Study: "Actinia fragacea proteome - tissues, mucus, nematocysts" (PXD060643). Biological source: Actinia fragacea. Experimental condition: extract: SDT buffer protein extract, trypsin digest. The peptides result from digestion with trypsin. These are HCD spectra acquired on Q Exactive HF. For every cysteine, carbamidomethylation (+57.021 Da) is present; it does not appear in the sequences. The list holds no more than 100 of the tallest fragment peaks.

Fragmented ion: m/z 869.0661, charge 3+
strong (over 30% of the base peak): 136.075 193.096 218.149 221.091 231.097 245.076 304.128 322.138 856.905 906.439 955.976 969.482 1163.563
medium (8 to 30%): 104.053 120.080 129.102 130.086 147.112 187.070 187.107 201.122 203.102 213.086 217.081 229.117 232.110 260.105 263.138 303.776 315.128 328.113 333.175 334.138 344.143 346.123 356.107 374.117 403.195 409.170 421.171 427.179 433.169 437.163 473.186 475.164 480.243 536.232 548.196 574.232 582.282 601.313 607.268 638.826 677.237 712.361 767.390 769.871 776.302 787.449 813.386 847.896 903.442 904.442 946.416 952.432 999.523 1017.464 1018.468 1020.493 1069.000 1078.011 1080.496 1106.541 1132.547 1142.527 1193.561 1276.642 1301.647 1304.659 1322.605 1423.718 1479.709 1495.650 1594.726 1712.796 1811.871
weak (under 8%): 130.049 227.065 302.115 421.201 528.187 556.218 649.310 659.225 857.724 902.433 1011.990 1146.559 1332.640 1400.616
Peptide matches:
#1 GYTEDEVVSSDFIGHTTSSIFDAK, probability 99%
Formula: C114H169N27O43
Calculated monoisotopic mass: 2604.1868 Da
Matched intensity: 76%
Backbone bonds with an ion: 19 of 23
Protein: Glyceraldehyde-3-phosphate dehydrogenase (LOC116300146, A0A6P8I9T7)
Location: 275-298
Measured neutral mass: 2604.176 Da
Cleavage: one end was not made by the enzyme
Peak identities:
immonium F	120.080
y1-H2O	129.102
y1-NH3	130.086
immonium Y	136.075
y1	147.112
internal DA	187.070
internal VS	187.107
a2	193.096
y2-NH3	201.122
internal TT	203.102
internal TE-H2O	213.086
internal ED-CO	217.081
y2	218.149
b2	221.091
internal ED-H2O	227.065
internal EV	229.117
internal TE	231.097
y4-NH3(2+)	232.110
internal ED	245.076
b3-H2O	304.128
b3	322.138
internal TED-H2O	328.113
y3	333.175
internal FDA	334.138
internal DEV	344.143
internal TED	346.123
internal EDE-H2O	356.107
internal EDE	374.117
b4-H2O	433.169
internal SSDF	437.163
internal EDEV	473.186
internal TEDE	475.164
y4	480.243
b5-H2O	548.196
y11(2+)	582.282
y12(2+)	638.826
b6-H2O	677.237
y13(2+)	712.361
y7	767.390
y14(2+)	769.871
b7-H2O	776.302
y15(2+)	813.386
y16-H2O(2+)	847.896
y16(2+)	856.905
y17(2+)	906.439
y18(2+)	955.976
y9	969.482
y19-NH3(2+)	1011.990
y19(2+)	1020.493
y20-H2O(2+)	1069.000
y20(2+)	1078.011
y10	1106.541
y21(2+)	1142.527
y11	1163.563
y12	1276.642
y13	1423.718
y16	1712.796
y17	1811.871